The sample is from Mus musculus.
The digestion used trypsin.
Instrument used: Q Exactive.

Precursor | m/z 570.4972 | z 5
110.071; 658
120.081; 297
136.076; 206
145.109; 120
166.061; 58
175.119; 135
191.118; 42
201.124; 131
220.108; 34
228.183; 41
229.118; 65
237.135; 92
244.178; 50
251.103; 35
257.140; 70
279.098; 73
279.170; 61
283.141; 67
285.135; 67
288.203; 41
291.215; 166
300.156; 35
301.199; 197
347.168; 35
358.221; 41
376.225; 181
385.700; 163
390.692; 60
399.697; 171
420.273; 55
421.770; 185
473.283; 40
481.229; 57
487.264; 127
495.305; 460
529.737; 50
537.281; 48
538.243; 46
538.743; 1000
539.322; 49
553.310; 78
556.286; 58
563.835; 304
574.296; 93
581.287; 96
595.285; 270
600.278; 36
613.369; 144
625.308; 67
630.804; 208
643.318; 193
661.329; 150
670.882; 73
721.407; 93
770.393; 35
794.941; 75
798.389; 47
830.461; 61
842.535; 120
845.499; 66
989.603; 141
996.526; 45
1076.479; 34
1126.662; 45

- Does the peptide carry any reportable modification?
  Yes - an iTRAQ 4-plex tag on the N-terminus and an iTRAQ 4-plex tag on K17.

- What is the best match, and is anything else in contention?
  [iTRAQ4plex]-VNESSHYDLAFTDVHFK[iTRAQ4plex]PGQIR
Confidence: near certain, 99%

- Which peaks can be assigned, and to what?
  - imm(H), 110.071
- imm(F), 120.081
- imm(Y), 136.076
- cleaved tag, 145.109
- y1, 175.119
- internal-DL-CO, 201.124
- internal-DL, 229.118
- internal-VH, 237.135
- b1, 244.178
- internal-YD-CO, 251.103
- internal-HF-CO, 257.140
- internal-YD, 279.098
- internal-PGQ, 283.141
- internal-HF, 285.135
- y2, 288.203
- internal-DLA, 300.156
- b2, 358.221
- y8^3, 376.225
- b6-H2O^2, 390.692
- b6^2, 399.697
- internal-FK[iTRAQ4plex], 420.273
- y6^2, 421.770
- y4, 473.283
- b7^2, 481.229
- b3, 487.264
- y7^2, 495.305
- b8-H2O^2, 529.737
- b8^2, 538.743
- y5-NH3, 553.310
- b4-H2O, 556.286
- y8^2, 563.835
- b4, 574.296
- b9^2, 595.285
- y9^2, 613.369
- b10^2, 630.804
- b5-H2O, 643.318
- b5, 661.329
- y10^2, 670.882
- y11^2, 721.407
- a6, 770.393
- y12^2, 794.941
- b6, 798.389
- y13^2, 830.461
- y6, 842.535
- y7, 989.603
- b8, 1076.479
- y8, 1126.662